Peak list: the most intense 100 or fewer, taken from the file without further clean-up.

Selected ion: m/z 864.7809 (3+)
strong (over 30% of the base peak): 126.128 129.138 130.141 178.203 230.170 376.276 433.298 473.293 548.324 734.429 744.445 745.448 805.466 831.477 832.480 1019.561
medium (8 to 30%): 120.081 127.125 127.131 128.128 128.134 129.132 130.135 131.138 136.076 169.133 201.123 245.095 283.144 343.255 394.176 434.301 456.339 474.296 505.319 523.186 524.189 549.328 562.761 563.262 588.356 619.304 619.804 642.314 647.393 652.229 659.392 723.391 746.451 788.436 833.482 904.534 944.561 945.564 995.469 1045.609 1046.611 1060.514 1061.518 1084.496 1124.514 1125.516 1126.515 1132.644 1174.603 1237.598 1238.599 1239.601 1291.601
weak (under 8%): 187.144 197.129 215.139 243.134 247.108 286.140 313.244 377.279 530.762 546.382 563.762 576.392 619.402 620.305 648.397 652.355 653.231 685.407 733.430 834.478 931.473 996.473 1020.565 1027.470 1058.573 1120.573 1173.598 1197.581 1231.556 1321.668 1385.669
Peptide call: DK[TMT6plex]PM[Oxidation]YDEIFYTLSPVDGK[TMT6plex]
Probability correct: 0.90
Other candidates: DK[TMT6plex]P[Oxidation]MYDEIFYTLSPVDGK[TMT6plex] [0.10]
Positional isomers that this scan does not fully resolve.
Molecular formula: C113[13C]8H184N22[15N]2O36S | Monoisotopic mass: 2591.3235 Da | Precursor error: -1.0 ppm | Backbone bonds with an ion: 12 of 17 | Species: Mus musculus | Residues whose order the peaks leave open: D1-K2, P3-D6, F9-Y10
What each peak is under the best match:
| m/z | ion |
|---|---|
| 376.276 | y1 |
| 433.298 | y2 |
| 548.324 | y3 |
| 647.393 | y4 |
| 744.445 | y5 |
| 831.477 | y6 |
| 944.561 | y7 |
| 1045.609 | y8 |
| 473.293 | b2 |
| 995.469 | b6 |
| 1124.514 | b7 |
| 562.761 | b7 2+ |
| 1237.598 | b8 |
| 619.304 | b8 2+ |
| 931.473 | b6-CH4SO |
| 1060.514 | b7-CH4SO |
| 1173.598 | b8-CH4SO |
| 169.133 | int. PV-CO |
| 187.144 | int. TL-CO |
| 197.129 | int. PV |
| 201.123 | int. LS |
| 215.139 | int. TL |
| 243.134 | int. EI |
| 245.095 | int. PM[Oxidation] |
| 523.186 | int. PM[Oxidation]YD |
| 652.229 | int. PM[Oxidation]YDE |
| 120.081 | imm. F |
| 136.076 | imm. Y |
| 230.170 | tag ion |
| 126.128 | reporter ion |
| 127.125 | reporter ion |
| 127.131 | reporter ion |
| 128.128 | reporter ion |
| 128.134 | reporter ion |
| 129.132 | reporter ion |
| 129.138 | reporter ion |
| 130.135 | reporter ion |
| 130.141 | reporter ion |
| 131.138 | reporter ion |
| 377.279 | y1 isotope |
| 434.301 | y2 isotope |
| 474.296 | b2 isotope |
| 524.189 | int. PM[Oxidation]YD isotope |
| 549.328 | y3 isotope |
| 648.397 | y4 isotope |
| 653.231 | int. PM[Oxidation]YDE isotope |
| 745.448 | y5 isotope |
| 746.451 | y5 2nd isotope |
| 832.480 | y6 isotope |
| 833.482 | y6 2nd isotope |
| 834.478 | y6 3rd isotope |
| 945.564 | y7 isotope |
| 996.473 | b6 isotope |
| 1046.611 | y8 isotope |
| 1125.516 | b7 isotope |
| 1126.515 | b7 2nd isotope |

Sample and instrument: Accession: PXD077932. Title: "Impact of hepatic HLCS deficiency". Species: Mus musculus. Sample conditions: run type: fraction series; material: liver; genotype: Hlcs floxed; time: 24 h fasted; tmt mix: eGFP-injected control and iCre-injected Hlcs liver knockout; fraction: 2. Digestion enzyme: trypsin. Spectra were acquired by HCD fragmentation; the instrument was Orbitrap Fusion Lumos.